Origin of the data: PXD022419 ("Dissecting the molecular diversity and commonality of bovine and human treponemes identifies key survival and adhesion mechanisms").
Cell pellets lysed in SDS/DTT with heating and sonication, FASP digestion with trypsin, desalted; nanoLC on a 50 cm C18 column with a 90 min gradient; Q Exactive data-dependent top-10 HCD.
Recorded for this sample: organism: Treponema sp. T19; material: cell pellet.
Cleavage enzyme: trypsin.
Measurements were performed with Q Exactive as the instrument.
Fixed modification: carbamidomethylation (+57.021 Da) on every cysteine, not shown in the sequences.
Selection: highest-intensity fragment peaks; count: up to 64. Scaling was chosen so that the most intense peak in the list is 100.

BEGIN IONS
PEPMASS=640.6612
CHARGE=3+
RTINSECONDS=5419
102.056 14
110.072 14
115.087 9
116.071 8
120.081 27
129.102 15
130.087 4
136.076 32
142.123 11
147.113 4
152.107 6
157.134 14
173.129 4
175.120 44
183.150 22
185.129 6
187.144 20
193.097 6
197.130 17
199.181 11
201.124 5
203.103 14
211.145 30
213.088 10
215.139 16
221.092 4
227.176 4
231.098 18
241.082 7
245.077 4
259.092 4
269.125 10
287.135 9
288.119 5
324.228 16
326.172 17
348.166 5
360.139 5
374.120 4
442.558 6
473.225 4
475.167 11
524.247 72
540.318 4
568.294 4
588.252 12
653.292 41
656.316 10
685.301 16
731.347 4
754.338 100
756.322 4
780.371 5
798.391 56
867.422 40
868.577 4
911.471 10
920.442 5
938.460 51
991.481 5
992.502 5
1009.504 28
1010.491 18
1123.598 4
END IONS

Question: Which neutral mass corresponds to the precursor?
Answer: 1918.962 Da, found by subtracting 1.00728 from the m/z and multiplying the difference by 3.

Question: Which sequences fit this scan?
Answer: LTEEDPLIAALTEGYER
Probability correct: 0.99
Other contenders: none found

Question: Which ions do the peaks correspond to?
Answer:
imm(E) 102.056
imm(Y) 136.076
int IA-CO 157.134
y1 175.120
int PL-CO 183.150
int IA 185.129
a2 187.144
int GY-CO 193.097
b2-H2O 197.130
int LI-CO 199.181
int TE-CO 203.103
int PL 211.145
int DP 213.088
b2 215.139
int GY 221.092
int LI 227.176
int TE 231.098
int EE-H2O 241.082
int ED 245.077
int EE 259.092
y2-NH3 287.135
int TEG 288.119
int PLI 324.228
b3-H2O 326.172
int TEE 360.139
int EED 374.120
b4 473.225
int TEED 475.167
y4 524.247
b5 588.252
y5 653.292
b6 685.301
y6 754.338
b7 798.391
y7 867.422
b8 911.471
y8-H2O 920.442
y8 938.460
y9-H2O 991.481
y9 1009.504

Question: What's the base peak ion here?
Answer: m/z 754.338, ion y6, the last 6 residues (TEGYER), charge 1+.